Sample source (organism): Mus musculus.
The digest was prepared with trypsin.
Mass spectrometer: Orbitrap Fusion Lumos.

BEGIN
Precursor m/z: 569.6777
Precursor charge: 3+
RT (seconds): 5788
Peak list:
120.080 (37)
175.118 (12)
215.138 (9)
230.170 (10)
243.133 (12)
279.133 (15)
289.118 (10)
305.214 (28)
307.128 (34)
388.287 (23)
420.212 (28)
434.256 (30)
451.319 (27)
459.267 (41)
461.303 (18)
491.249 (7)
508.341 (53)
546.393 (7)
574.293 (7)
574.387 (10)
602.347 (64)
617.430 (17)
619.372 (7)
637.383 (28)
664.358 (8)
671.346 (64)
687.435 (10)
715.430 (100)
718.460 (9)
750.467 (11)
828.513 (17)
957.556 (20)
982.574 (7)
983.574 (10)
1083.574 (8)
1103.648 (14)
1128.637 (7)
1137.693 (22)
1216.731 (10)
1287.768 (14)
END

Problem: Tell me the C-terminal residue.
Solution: Lysine [K].

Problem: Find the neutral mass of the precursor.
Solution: That works out to 1706.011 Da: (m/z − 1.00728) × 3.

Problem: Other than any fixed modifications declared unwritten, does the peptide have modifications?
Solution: Yes, it has a TMTpro tag on the N-terminus and a TMTpro tag on K10.

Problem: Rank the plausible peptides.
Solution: [TMTpro]-EPALLELEGK[TMTpro]
Confidence: 0.99

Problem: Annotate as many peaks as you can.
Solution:
451.319: y1
508.341: y2
637.383: y3
750.467: y4
434.256: b1
602.347: b3
715.430: b4
828.513: b5
957.556: b6
619.372: y3-H2O
687.435: a4
215.138: internal LE-CO
243.133: internal LE
305.214: cleaved tag

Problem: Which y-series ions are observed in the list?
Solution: y1, y2, y3 and y4.

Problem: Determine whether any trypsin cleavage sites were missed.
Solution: None.

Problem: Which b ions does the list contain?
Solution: b1, b3, b4, b5 and b6.

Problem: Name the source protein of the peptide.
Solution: Adenylyl cyclase-associated protein 1 (Cap1, P40124), residues 317 to 326.